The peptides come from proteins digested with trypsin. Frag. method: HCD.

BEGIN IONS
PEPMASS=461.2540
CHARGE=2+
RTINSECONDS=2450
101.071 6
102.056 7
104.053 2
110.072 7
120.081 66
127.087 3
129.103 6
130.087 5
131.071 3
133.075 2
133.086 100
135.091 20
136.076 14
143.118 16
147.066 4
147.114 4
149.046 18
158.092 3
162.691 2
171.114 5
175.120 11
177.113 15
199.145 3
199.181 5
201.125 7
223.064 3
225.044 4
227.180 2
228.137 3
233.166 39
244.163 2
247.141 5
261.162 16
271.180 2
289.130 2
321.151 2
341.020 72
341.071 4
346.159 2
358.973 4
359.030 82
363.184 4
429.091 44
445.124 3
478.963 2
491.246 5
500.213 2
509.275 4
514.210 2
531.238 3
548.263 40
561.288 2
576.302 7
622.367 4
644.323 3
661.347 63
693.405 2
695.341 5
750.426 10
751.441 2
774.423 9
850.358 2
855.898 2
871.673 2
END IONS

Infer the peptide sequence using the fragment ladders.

The precursor ion at m/z 461.2540 carries charge 2+, so its neutral mass is 920.493 Da.

From a start of water plus a proton (19.018), the y ions read from the C-terminal end:
y1 175.120: +156.102 = R
y3 363.184: +188.064 = possibly G + M, or S + T (order not shown)
y4 491.246: +128.062 = Q
y5 548.263: +57.017 = G
y6 661.347: +113.084 = L/I
y7 774.423: +113.076 = L/I
MH+ - last y ion: 147.08 = F

The steps fix FLLGQ[188.064]R, where a mass stands for residues that they leave open. L is written for L/I.

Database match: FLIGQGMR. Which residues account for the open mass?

GM weighs 188.062, for the gap of 188.064.
The peptide's calculated mass is 920.490 Da.

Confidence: confident
Marked peaks: 101.071 immonium Q; 104.053 immonium M; 120.081 immonium F; 158.092 y_1-NH3; 175.120 y_1; 233.166 a_2; 261.162 b_2; 289.130 y_2-NH3; 346.159 y_3-NH3; 363.184 y_3; 491.246 y_4; 531.238 y_5-NH3; 548.263 y_5; 644.323 y_6-NH3; 661.347 y_6; 774.423 y_7